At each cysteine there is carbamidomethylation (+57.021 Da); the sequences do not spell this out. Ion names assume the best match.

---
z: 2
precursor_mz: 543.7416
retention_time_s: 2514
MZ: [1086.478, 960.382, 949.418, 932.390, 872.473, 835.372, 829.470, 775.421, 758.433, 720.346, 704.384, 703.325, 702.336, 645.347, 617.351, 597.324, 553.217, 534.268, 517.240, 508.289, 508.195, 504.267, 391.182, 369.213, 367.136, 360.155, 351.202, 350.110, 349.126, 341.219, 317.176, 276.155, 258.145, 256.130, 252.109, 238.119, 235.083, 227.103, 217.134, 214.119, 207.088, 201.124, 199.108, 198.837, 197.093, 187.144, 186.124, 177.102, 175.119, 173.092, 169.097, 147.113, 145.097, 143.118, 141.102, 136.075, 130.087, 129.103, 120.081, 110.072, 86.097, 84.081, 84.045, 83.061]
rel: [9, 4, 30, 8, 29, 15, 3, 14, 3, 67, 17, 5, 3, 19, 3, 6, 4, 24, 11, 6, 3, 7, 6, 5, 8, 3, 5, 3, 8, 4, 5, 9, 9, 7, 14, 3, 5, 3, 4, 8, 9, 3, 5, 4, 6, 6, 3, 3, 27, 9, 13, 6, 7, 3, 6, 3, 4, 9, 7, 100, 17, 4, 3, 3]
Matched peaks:
H immonium: 110.072
F immonium: 120.081
y1: 175.119
b2-NH3: 235.083
b2: 252.109
b3-H2O: 349.126
b3-NH3: 350.110
internal PFD: 360.155
b3: 367.136
y4-NH3: 517.240
y4: 534.268
b4: 553.217
y5-H2O: 702.336
y5-NH3: 703.325
y5: 720.346
y6: 835.372
y7-NH3: 932.390
y7: 949.418
parent: 1086.478
Peptide call: HNDWPFDR
Chance of being right: 99%
Calculated mass: 1085.4679 Da; Precursor error: +0.7 ppm; Matched intensity: 53%; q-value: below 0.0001; Protein: Arginine--tRNA ligase (argS, A0AAE6IVN8); Measured neutral mass: 1085.469 Da; Order taken from the database: P5-D7
Probably co-isolated: VNPASIIDEK [z=2] - y1 147.113, b2 214.119, y2 276.155, y3 391.182, y4 504.267, y5 617.351, y6 704.384, y7 775.421, y8 872.473

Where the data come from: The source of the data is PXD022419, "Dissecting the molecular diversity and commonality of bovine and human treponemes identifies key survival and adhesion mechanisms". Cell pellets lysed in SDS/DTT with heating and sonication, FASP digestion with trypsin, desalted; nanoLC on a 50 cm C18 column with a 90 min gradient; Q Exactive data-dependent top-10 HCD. Recorded for this sample: organism: Treponema phagedenis; material: cell pellet. Digestion was done with trypsin. Tandem mass spectra were obtained on Q Exactive.